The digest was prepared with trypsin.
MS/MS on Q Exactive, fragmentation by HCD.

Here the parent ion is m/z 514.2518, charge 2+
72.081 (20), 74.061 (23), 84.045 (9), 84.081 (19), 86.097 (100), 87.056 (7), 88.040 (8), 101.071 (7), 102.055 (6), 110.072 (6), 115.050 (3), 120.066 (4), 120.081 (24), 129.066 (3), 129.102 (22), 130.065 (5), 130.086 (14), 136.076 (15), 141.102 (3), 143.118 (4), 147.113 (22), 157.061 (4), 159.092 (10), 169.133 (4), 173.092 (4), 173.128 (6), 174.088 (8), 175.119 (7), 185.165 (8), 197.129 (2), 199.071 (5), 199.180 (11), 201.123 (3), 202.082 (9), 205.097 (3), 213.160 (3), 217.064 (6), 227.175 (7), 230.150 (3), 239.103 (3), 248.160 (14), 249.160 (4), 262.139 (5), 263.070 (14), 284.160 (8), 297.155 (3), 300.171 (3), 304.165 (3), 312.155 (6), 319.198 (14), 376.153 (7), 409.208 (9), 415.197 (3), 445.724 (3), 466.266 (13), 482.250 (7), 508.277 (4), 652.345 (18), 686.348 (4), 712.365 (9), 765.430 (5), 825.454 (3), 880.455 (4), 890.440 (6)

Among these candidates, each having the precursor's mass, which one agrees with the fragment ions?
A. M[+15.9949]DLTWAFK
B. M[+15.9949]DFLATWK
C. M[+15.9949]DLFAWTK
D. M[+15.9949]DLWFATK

D, M[+15.9949]DLWFATK. Series b and y, matched ions: 6 for A, 4 for B, 7 for C and 9 for D.

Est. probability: 0.99
Assignments: y1 147.113; y2 248.160; y3 319.198; y4 466.266; y5 652.345; y6 765.430; y7 880.455; b2 263.070; b3 376.153; y1-H2O 129.102; y1-NH3 130.086; y2-H2O 230.150; b2-CH4SO 199.071; b3-CH4SO 312.155; prec-CH4SO²⁺ 482.250; AT internal 173.092; LW internal 300.171; DLW internal 415.197; immonium T 74.061; immonium K-NH3 84.081; immonium L/I 86.097; immonium D 88.040; immonium F 120.081; immonium W 159.092